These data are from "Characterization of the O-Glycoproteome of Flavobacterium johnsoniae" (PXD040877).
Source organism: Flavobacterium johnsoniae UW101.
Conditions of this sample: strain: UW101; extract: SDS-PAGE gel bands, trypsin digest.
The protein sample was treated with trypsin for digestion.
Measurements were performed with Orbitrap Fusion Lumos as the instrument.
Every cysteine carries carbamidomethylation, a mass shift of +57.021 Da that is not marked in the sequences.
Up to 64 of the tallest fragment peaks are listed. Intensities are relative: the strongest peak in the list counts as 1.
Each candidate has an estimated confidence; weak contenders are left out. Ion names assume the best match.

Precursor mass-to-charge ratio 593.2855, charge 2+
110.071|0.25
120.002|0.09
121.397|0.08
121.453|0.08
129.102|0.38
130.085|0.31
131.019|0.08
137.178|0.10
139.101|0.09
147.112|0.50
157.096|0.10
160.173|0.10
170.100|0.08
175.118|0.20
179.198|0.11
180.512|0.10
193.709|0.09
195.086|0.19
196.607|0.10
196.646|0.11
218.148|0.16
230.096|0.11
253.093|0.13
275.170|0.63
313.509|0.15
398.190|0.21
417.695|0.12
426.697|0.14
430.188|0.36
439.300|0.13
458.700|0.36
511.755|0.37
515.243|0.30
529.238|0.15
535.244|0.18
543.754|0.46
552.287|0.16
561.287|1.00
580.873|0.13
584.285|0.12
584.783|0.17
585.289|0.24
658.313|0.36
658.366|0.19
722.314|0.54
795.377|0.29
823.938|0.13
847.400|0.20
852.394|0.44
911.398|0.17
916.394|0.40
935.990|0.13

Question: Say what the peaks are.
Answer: 110.071 imm. H, 129.102 a2, 130.085 y1-NH3, 147.112 y1, 157.096 b2, 195.086 internal-GH, 218.148 y2, 275.170 y3, 398.190 y8-CH4SO++, 426.697 y9-CH4SO++, 430.188 y8++, 458.700 y9++, 511.755 y11-CH4SO++, 515.243 y10++, 535.244 y11-NH3++, 543.754 y11++, 561.287 p-CH4SO++, 584.285 p-H2O++, 584.783 p-NH3++, 658.313 y7-CH4SO, 722.314 y7, 795.377 y8-CH4SO, 847.400 b9-CH4SO, 852.394 y9-CH4SO, 911.398 b9, 916.394 y9

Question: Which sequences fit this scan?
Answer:
1. VGIGHGQM(ox)DGAK - confident, 99%

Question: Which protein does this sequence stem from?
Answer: Transcription-repair-coupling factor (mfd, A5FKM8), residues 799 to 810.